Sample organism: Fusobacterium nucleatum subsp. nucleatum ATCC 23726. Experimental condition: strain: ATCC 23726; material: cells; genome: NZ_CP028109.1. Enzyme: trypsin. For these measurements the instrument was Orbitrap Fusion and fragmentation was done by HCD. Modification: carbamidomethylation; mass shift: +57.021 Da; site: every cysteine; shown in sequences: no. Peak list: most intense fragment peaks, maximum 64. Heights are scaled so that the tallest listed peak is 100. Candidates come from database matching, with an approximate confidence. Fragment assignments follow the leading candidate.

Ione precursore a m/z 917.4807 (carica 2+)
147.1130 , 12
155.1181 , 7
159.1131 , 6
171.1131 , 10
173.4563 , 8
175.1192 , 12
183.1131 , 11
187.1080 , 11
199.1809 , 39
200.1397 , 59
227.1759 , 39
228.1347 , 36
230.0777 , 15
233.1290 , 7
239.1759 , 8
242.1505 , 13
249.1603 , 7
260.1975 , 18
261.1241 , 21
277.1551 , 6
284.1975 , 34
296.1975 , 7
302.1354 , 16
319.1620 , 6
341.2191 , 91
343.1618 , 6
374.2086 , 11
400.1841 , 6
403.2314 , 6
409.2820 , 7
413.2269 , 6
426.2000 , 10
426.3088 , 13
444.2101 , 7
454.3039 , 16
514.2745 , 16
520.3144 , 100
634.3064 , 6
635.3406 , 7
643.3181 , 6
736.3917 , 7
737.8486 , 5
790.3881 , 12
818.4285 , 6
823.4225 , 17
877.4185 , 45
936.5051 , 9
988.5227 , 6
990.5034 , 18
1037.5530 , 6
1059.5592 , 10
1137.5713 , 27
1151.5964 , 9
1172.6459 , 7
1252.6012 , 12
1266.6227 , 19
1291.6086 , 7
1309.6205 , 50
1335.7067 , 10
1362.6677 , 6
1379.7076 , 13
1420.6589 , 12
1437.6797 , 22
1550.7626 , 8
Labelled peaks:
175.1192 y(1)
413.2269 y(3)
514.2745 y(4)
643.3181 y(5)
790.3881 y(6)
877.4185 y(7)
990.5034 y(8)
1137.5713 y(9)
1252.6012 y(10)
1309.6205 y(11)
1437.6797 y(12)
1550.7626 y(13)
171.1131 b(2)
284.1975 b(3)
1291.6086 y(11)-H2O
1420.6589 y(12)-NH3
823.4225 y(14)-H2O^2
Sequences that fit:
* LGILQGDFISFETHTR (0.99)
PTMs: none; Chemical formula: C83H128N22O25; Theoretical neutral mass: 1832.9421 Da; Explained intensity: 29%; Cleavages seen: 13 of 15; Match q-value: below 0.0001; Protein match: M42 glutamyl aminopeptidase (yhfE, D5RA41); Position in protein: 160-175
Looks chimeric with: ILNIIDNTLSTDPYIK, charge 2, m/z 917.01; its peaks: y(1) 147.1130, b(2) 227.1759, y(2) 260.1975, b(3) 341.2191, b(4) 454.3039, y(4) 520.3144, y(5) 635.3406, y(6) 736.3917, y(8) 936.5051, y(9) 1037.5530, y(10) 1151.5964, y(11) 1266.6227, y(12) 1379.7076